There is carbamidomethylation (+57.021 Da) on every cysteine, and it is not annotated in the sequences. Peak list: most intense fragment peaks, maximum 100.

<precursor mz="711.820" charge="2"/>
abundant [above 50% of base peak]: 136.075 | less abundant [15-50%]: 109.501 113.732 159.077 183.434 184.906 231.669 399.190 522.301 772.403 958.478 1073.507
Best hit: DAYDWYSSIFR, probability 0.90
PTMs: none | Molecular formula: C67H87N15O20 | Monoisotopic mass: 1421.6252 Da | Explained intensity: 71% | Backbone bonds with an ion: 4 of 10 | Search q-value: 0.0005 | Protein match: acetate--CoA ligase (H312_00033, A0A059F595) | Measured neutral mass: 1421.625 Da | Residues whose order the peaks leave open: D1-Y3, Y6-S7, S8-R11
Identified fragments:
| m/z | ion |
|---|---|
| 136.075 | imm. Y |
| 772.403 | y6+ |
| 1073.507 | y8+ |
| 159.077 | a2+ |
| 958.478 | y7+ |
| 522.301 | y4+ |

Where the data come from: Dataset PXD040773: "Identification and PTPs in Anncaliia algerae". Derived from Anncaliia algerae. Conditions of this sample: material: purified polar tubes from germinated spores; extract: sequential extract: 2.5% SDS, then 2.5% SDS with 100 mM DTT. Proteolysis: trypsin. The mass spectrometer used was Q Exactive HF, with HCD as the fragmentation method.